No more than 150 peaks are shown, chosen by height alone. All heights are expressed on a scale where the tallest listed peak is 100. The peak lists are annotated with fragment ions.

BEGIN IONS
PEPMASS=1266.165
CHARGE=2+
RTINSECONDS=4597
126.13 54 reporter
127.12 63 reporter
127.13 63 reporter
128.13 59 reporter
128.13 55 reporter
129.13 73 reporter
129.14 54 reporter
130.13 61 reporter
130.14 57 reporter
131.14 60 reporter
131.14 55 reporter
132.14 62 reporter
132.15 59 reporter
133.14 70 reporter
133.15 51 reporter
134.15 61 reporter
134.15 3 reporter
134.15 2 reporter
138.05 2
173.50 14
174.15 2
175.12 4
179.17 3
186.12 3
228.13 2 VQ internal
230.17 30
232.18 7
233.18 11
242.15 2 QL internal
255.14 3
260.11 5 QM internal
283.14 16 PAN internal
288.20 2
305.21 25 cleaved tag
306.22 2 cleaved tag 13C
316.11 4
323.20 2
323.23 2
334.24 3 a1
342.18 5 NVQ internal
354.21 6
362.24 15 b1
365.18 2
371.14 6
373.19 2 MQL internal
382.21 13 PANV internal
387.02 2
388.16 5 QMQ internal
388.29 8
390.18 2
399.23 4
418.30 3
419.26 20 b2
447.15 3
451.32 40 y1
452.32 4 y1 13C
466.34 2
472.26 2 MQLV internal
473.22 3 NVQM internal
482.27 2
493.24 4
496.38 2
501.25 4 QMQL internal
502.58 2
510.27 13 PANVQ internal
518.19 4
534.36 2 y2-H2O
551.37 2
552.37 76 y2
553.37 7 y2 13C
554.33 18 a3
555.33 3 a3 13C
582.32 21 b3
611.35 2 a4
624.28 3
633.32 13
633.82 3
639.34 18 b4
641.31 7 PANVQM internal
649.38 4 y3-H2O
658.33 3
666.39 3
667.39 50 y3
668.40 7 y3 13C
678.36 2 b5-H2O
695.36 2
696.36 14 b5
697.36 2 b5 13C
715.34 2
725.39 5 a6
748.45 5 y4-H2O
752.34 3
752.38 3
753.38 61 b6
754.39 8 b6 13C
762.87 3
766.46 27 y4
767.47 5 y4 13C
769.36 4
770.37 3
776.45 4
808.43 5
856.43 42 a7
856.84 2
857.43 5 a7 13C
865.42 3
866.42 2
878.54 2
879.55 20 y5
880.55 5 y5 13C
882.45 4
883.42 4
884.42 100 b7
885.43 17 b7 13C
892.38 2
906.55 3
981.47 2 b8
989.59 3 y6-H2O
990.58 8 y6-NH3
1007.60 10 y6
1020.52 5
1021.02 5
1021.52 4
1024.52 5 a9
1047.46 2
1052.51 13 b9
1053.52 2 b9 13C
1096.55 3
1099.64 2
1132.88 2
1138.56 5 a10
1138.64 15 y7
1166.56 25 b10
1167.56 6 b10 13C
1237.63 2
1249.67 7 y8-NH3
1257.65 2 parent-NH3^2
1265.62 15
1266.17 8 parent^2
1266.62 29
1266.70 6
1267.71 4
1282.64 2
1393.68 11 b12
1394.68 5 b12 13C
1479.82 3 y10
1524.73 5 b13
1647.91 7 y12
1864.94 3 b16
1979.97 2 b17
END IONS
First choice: [+304.2071]-GGYGGGMPANVQMQLVDTK[+304.2071]
Probability: 0.99
Molecular formula: C97[13C]14H181N25[15N]4O33S2
Explained intensity: 86%
Backbone bonds with an ion: 17 of 18
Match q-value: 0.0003
Stretches of unproven order: V11-Q12

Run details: The biological source of the sample is Rattus norvegicus. Experimental condition: material: whole brain. Digestion protease: trypsin. Fragmentation: HCD; instrument: Orbitrap Fusion.